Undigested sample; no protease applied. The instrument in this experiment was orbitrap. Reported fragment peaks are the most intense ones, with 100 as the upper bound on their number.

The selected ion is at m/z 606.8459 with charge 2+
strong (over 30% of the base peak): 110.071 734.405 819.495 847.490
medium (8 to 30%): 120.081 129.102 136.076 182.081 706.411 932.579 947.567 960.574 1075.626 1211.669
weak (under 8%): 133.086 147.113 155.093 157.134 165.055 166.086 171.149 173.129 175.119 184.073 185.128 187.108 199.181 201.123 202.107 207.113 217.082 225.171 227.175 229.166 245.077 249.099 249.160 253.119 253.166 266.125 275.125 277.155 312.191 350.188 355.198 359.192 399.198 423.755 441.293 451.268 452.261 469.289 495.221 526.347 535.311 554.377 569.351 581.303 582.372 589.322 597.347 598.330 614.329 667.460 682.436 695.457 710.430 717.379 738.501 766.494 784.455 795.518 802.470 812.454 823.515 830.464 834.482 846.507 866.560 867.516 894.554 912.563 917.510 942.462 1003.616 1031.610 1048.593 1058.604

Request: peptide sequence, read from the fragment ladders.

The precursor's neutral mass is 1211.677 Da, given m/z 606.8459 and charge 2+.

y ladder, read from the C-terminal end, beginning with water plus a proton (19.018):
y1 182.081: +163.063 = Y
y2 253.119: +71.038 = A
y? 834.482: +581.363 = an unread stretch
y? 947.567: +113.085 = L/I
y? 1075.626: +128.059 = Q
Difference between MH+ and the last y ion: 137.06 = H

The b ladder begins at 1.007 (a proton) and is read from the N-terminus:
b2 266.125: +265.118 = tentatively H + Q, order unknown
b4 535.311: +269.186 = tentatively L/I + R, order unknown
b6 734.405: +199.094 = tentatively A + Q, order unknown
b7 847.490: +113.085 = L/I
b8 960.574: +113.084 = L/I
b9 1031.610: +71.036 = A
Subtract the last b ion from the whole peptide (MH+, less water): 163.06 = Y

From b 535.311, y 834.482 and the neutral mass: 156.10 = R

So far the sequence reads HQLR[199.094 Da]LLAY, with masses in place of the unread parts. Read L as L or I.

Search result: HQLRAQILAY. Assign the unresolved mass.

- AQ: calculated 199.096, observed 199.094
The whole peptide comes to 1211.677 Da, against 1211.677 measured.

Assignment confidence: high, 99%
Identified fragments:
734.405	b6
819.495	a7
847.490	b7
110.071	immonium H
706.411	a6
932.579	a8
182.081	y1
1075.626	y9
136.076	immonium Y
960.574	b8
947.567	y8
1003.616	a9
598.330	prec-NH3++
253.119	y2
266.125	b2
1031.610	b9
249.099	b2-NH3
717.379	b6-NH3
157.134	internal LA-CO
185.128	internal LA
1058.604	y9-NH3
834.482	y7
469.289	internal QLRA
830.464	b7-NH3
589.322	b5-NH3
535.311	b4
199.181	internal IL-CO
227.175	internal IL
359.192	b6-NH3++